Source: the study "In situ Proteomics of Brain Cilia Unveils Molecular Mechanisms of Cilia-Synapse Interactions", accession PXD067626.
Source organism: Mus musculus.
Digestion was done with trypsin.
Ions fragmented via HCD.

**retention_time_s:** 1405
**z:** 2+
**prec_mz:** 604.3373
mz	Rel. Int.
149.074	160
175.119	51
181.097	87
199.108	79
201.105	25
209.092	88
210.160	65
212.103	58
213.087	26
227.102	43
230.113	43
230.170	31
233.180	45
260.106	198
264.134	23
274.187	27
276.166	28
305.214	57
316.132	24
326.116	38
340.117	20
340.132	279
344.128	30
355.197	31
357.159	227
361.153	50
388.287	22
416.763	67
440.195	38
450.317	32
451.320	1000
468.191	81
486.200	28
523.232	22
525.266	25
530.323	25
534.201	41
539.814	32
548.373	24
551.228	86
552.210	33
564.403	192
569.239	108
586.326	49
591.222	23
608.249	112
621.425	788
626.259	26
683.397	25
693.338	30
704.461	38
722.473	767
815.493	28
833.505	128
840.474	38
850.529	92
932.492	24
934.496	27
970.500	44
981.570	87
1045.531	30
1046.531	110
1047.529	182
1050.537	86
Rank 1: EPMQTGIK(+304.21)
How sure: 0.95
Other candidates: EPMQTGLK(+304.21) (prob. 0.05)
The sequence fits with Ile and with Leu.
Molecular formula: C46[13C]7H91N11[15N]2O16S
Error: -0.2 ppm
Matched intensity: 71%
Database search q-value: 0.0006
Residues the ladder does not order: none
Peaks accounted for (top candidate): 199.11 [a2], 209.09 [b2-H2O], 212.10 [internal-QT-H2O], 227.10 [b2], 230.11 [internal-QT], 260.11 [internal-MQ], 305.21 [cleaved tag], 340.13 [b3-H2O], 357.16 [internal-PMQ], 361.15 [internal-MQT], 416.76 [y5-H2O^2], 451.32 [y1], 468.19 [b4-H2O], 486.20 [b4], 539.81 [y7^2], 564.40 [y2], 569.24 [b5-H2O], 621.43 [y3], 626.26 [b6-H2O], 704.46 [y4-H2O], 722.47 [y4], 833.51 [y5-NH3], 850.53 [y5], 981.57 [y6]